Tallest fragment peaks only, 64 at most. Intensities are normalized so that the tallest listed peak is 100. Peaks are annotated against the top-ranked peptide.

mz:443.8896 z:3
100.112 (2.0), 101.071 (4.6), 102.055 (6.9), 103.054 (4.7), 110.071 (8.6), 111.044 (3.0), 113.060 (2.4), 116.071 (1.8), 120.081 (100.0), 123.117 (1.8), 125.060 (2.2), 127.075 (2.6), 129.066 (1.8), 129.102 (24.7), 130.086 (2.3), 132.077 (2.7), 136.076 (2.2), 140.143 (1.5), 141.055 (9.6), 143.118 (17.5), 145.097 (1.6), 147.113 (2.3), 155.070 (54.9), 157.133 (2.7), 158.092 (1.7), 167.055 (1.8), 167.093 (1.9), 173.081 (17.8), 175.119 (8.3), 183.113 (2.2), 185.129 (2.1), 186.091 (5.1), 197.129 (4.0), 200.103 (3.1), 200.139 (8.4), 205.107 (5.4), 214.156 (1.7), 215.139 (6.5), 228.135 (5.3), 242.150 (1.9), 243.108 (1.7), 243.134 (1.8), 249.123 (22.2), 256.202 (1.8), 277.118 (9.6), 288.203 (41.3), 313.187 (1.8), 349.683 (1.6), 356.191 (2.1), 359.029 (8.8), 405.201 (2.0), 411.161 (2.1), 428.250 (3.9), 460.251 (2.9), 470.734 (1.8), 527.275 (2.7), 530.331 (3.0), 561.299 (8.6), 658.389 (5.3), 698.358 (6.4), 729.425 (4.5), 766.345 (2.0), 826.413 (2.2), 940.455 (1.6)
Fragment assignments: y1 (175.12), y2 (288.20), y4 (460.25), y5 (561.30), y6 (698.36), y6(2+) (349.68), y7 (826.41), y8 (940.46), y8(2+) (470.73), y9(2+) (527.28), b2 (277.12), y1-NH3 (158.09), y7-NH3(2+) (405.20), a2 (249.12), internal IN-CO (200.14), internal EI-CO (215.14), internal IN (228.14), internal NQ (243.11), internal EI (243.13), internal INQ (356.19), internal HTGD (411.16), imm Q (101.07), imm E (102.06), imm H (110.07), imm F (120.08)
Best hit: FEINQHTGDLR
Certainty: 99%
PTMs: none | Molecular formula: C57H88N18O19 | Error: -0.3 ppm | Explained intensity: 54% | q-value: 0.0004 | From protein: Desmocollin-1 (DSC1, Q08554) | Organism: Homo sapiens | Cleavage: one end was not made by the enzyme

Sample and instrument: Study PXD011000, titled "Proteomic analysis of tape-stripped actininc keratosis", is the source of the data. The sample material stems from Homo sapiens. The study evaluates tape stripping of the stratum corneum as a non-invasive way to profile the skin proteome in actinic keratosis. Tape strips from lesional and normal skin of five patients were analysed by label-free LC-MS/MS, each in two technical replicate injections. Sample conditions: material: skin stratum corneum (tape strip); clinical group: actinic keratosis lesion. enzyme=trypsin. Acquired on Q Exactive with HCD.